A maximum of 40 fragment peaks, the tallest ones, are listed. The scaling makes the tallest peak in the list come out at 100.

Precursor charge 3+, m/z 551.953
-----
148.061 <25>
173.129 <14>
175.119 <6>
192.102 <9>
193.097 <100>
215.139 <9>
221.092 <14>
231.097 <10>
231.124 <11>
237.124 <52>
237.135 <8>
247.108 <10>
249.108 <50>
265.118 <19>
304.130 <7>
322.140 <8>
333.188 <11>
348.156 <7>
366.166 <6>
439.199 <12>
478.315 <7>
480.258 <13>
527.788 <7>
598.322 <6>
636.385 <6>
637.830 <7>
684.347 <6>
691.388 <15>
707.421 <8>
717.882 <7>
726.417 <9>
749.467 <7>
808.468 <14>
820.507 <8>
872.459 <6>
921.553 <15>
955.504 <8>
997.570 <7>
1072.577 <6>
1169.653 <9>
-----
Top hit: GYTYTASAIKHVITE - 0.99
PTMs: none; Calculated mass: 1652.8410 Da; Explained intensity: 66%; Source protein: Integrin alpha-X (Itgax, Q9QXH4); Species: Mus musculus; Neutral mass: 1652.837 Da
Interpreted peaks: y1 (148.06), y2 (249.11), y5 (598.32), y6 (726.42), y9 (997.57), y11 (1169.65), b2 (221.09), b3 (322.14), y2-H2O (231.10), b3-H2O (304.13), b12-H2O++ (637.83), a2 (193.10), int(IT) (215.14), int(YT-CO) (237.12), int(HV) (237.14), int(YT-H2O) (247.11), int(YT) (265.12), int(TYT-H2O) (348.16), int(TYT) (366.17), int(IKHV) (478.32)

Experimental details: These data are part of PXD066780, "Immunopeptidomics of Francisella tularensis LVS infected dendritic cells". The peptides went into the measurement without being digested by a protease. Acquisition was done on Q Exactive.